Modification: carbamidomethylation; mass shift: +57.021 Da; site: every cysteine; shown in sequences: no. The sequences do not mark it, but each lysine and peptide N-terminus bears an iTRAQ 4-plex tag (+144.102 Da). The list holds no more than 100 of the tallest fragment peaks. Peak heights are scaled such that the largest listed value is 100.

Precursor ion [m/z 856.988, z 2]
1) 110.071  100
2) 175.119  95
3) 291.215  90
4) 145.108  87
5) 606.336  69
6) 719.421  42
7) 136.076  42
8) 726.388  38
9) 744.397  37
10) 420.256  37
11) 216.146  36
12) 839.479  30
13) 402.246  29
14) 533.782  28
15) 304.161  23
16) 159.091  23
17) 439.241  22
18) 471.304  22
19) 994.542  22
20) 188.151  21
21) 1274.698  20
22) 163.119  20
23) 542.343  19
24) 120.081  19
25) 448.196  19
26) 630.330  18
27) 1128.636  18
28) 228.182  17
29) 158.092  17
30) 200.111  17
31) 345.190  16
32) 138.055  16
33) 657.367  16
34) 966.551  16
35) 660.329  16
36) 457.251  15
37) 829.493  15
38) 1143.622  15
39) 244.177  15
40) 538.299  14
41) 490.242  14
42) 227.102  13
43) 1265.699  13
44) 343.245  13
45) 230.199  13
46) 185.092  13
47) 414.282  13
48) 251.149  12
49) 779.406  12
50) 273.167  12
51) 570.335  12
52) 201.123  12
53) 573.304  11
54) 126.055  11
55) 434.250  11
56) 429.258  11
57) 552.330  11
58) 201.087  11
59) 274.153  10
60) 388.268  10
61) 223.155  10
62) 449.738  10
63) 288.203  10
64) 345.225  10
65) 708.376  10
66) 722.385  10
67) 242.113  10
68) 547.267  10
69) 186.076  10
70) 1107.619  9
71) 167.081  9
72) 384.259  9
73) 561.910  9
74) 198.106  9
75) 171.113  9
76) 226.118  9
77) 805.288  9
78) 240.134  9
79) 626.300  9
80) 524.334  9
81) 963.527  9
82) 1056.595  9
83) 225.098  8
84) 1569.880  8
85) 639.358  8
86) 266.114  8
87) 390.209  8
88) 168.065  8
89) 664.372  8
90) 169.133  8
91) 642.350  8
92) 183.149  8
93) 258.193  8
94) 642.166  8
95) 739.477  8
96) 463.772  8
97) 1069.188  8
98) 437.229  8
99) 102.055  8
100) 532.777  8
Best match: AGPSLSSLHLWEK
Match probability: 90%
Other possibilities: none in contention
Formula: C73[13C]6H125N19[15N]2O21; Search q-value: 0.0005; Order taken from the database: P3-S4, L8-H9
Fragment annotation: 110.071 Imm-H, 291.215 y(1), 145.108 cleaved tag, 606.336 y(3), 719.421 y(4), 726.388 b(7)-H2O, 744.397 b(7), 420.256 y(2), 216.146 b(1), 839.479 b(8)-H2O, 402.246 y(2)-H2O, 159.091 Imm-W, 439.241 b(4)-H2O, 994.542 b(9), 188.151 a(1), 542.343 a(5), 657.367 b(6), 966.551 a(9), 457.251 b(4), 1143.622 y(8), 273.167 b(2), 570.335 b(5), 429.258 a(4), 552.330 b(5)-H2O, 242.113 internal-GPS, 1107.619 b(10), 1056.595 y(7), 639.358 b(6)-H2O, 437.229 internal-HLW, 102.055 Imm-E

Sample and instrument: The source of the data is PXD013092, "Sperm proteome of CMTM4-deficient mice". The origin of the sample is Mus musculus. Conditions of this sample: material: sperm; itraq mix: Cmtm4 knockout and wild type. Peptides were produced with trypsin as the protease. For these measurements the instrument was Q Exactive.